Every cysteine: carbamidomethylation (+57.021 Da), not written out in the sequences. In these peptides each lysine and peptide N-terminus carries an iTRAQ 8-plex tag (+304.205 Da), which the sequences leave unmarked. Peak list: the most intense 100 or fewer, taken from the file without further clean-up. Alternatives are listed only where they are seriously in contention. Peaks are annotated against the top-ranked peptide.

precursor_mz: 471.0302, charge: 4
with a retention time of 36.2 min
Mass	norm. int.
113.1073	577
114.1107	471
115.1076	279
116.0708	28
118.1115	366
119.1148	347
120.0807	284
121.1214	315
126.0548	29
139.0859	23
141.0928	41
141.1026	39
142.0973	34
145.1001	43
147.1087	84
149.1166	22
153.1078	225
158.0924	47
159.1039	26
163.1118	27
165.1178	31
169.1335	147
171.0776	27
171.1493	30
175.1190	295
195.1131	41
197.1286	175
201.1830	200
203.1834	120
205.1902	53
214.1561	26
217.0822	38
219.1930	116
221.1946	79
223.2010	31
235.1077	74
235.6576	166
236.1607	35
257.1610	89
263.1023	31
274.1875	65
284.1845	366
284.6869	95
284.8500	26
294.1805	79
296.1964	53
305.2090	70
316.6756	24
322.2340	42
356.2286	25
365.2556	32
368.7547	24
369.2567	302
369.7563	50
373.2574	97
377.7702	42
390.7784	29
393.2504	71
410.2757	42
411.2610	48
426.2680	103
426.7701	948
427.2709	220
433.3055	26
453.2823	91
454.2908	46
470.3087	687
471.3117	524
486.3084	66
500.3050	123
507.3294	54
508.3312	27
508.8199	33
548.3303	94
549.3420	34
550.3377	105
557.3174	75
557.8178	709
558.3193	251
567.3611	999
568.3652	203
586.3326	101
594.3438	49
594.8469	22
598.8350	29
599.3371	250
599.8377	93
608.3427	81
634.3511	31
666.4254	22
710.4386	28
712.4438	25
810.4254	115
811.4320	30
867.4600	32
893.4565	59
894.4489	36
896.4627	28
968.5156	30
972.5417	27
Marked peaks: 175.12: y1 +R; 274.19: y2 +V; 373.26: y3 +V; 235.66: y4(2+) +P; 567.36: y5 +P; 284.18: y5(2+); 666.43: y6 +V; 369.26: b1(2+) +K; 426.77: b2(2+) +D; 500.31: b3(2+) +F; 557.82: b4(2+) +D; 608.34: b5(2+) +T; 158.09: y1-NH3; 257.16: y2-NH3; 356.23: y3-NH3; 453.28: y4-NH3; 550.34: y5-NH3; 599.34: b5-H2O(2+); 169.13: internal VP-CO; 195.11: internal PP; 197.13: internal VP; 217.08: internal DT; 235.11: internal DF-CO; 263.10: internal DF; 294.18: internal VPP; 296.20: internal PVV; 393.25: internal VPPV; 113.11: reporter; 114.11: reporter; 115.11: reporter; 118.11: reporter; 119.11: reporter; 121.12: reporter; 236.16: y4(2+) M+1; 284.69: y5(2+) M+1; 369.76: b1(2+) M+1; 427.27: b2(2+) M+1; 558.32: b4(2+) M+1; 568.37: y5 M+1; 599.84: b5-H2O(2+) M+1
Peptide: KDFDTVPPVVR 0.99
Modified residues: only the fixed ones; Calculated monoisotopic mass: 1880.0981 Da; Explained intensity: 67%; Bond coverage: 10 of 10; Measured neutral mass: 1880.092 Da

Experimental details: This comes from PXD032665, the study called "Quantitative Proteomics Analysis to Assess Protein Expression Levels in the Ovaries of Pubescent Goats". The specimen is from Capra hircus. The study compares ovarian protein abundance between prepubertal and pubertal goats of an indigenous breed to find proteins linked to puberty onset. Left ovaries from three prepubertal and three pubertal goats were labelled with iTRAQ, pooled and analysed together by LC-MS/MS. Cleavage enzyme: trypsin. Instrument for these spectra: Q Exactive HF.